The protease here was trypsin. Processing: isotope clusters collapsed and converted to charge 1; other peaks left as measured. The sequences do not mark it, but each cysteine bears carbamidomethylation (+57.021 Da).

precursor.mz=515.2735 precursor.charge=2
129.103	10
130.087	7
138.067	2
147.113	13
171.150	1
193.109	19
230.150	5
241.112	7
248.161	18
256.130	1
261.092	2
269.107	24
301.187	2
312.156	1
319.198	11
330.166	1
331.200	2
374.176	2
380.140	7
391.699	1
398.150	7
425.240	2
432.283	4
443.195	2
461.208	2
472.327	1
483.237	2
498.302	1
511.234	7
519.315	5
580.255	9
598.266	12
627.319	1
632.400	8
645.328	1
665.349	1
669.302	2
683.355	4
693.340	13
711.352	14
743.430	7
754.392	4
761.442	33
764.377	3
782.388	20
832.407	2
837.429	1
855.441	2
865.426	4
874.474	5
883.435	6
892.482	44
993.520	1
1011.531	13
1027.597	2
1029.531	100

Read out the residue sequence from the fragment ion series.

A neutral mass of 1028.532 Da follows from the precursor at m/z 515.2735 with charge 2+.

y series, read from the C-terminus, starting from water plus a proton (19.018):
y1 147.113: +128.095 = K
y2 248.161: +101.048 = T
y3 319.198: +71.037 = A
y4 432.283: +113.085 = L/I
y5 519.315: +87.032 = S
y6 632.400: +113.085 = L/I
y7 761.442: +129.042 = E
y8 892.482: +131.040 = M
From the final y ion to the whole peptide (MH+): 137.06 = H

b ladder from the N-terminus, baseline proton = 1.007:
b2 269.107: +268.100 = a gap (could be H + M, in either order)
b3 398.150: +129.043 = E
b4 511.234: +113.084 = L/I
b5 598.266: +87.032 = S
b6 711.352: +113.086 = L/I
b7 782.388: +71.036 = A
b8 883.435: +101.047 = T
MH+ minus water minus the last b ion: 128.09 = K

Peptide: HMELSLATK | calculated mass: 1028.532 Da. Telling L from I takes more than these masses.

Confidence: 99%
Identified fragments:
* 129.103 = y1-H2O
* 130.087 = y1-NH3
* 147.113 = y1
* 230.150 = y2-H2O
* 241.112 = a2
* 248.161 = y2
* 261.092 = int(ME)
* 269.107 = b2
* 301.187 = y3-H2O
* 312.156 = int(ELS-H2O)
* 319.198 = y3
* 330.166 = int(ELS)
* 374.176 = int(MEL)
* 380.140 = b3-H2O
* 391.699 = b7^2
* 398.150 = b3
* 432.283 = y4
* 461.208 = int(MELS)
* 483.237 = a4
* 511.234 = b4
* 519.315 = y5
* 580.255 = b5-H2O
* 598.266 = b5
* 632.400 = y6
* 683.355 = a6
* 693.340 = b6-H2O
* 711.352 = b6
* 743.430 = y7-H2O
* 754.392 = a7
* 761.442 = y7
* 764.377 = b7-H2O
* 782.388 = b7
* 855.441 = a8
* 865.426 = b8-H2O
* 874.474 = y8-H2O
* 883.435 = b8
* 892.482 = y8